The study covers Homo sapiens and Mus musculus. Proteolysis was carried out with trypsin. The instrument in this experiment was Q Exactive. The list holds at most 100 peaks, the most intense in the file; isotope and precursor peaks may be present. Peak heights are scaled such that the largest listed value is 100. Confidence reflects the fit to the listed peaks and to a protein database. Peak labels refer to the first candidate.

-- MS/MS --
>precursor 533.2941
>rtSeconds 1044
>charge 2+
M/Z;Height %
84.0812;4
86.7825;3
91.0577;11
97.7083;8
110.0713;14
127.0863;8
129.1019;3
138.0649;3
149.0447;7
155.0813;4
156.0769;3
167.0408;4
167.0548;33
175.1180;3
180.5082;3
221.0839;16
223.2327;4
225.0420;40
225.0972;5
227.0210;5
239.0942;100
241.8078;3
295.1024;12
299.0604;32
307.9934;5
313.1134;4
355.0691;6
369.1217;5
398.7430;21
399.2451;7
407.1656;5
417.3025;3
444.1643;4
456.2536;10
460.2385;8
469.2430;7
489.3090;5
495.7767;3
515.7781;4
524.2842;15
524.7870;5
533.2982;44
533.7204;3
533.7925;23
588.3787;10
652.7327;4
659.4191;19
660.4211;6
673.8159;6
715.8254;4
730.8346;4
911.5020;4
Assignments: 489.3090 -> y4 | 588.3787 -> y5 +V | 659.4191 -> y6 +A | 398.7430 -> y7^2 +H | 911.5020 -> y8 +N(+0.98) | 456.2536 -> y8^2 | 155.0813 -> b2 +GP | 407.1656 -> b4 +N(+0.98)H | 460.2385 -> b9^2 | 129.1019 -> y1-H2O | 495.7767 -> y9-H2O^2 | 127.0863 -> a2 | 524.2842 -> precursor-H2O^2 | 84.0812 -> immonium K-NH3 | 110.0713 -> immonium H | 399.2451 -> y7^2 13C | 524.7870 -> precursor-H2O^2 13C | 660.4211 -> y6 13C
Top candidate: GPN(+0.98)HAVVSRK [0.99]
Mods: deamidation on N3 | Molecular formula: C45H76N16O14 | Monoisotopic mass: 1064.5727 Da | Matched intensity: 27% | Backbone bonds with an ion: 6 of 9 | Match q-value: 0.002 | Protein: Serotransferrin (TF, Q29443) | Taxon: Bos taurus | Precursor neutral mass: 1064.574 Da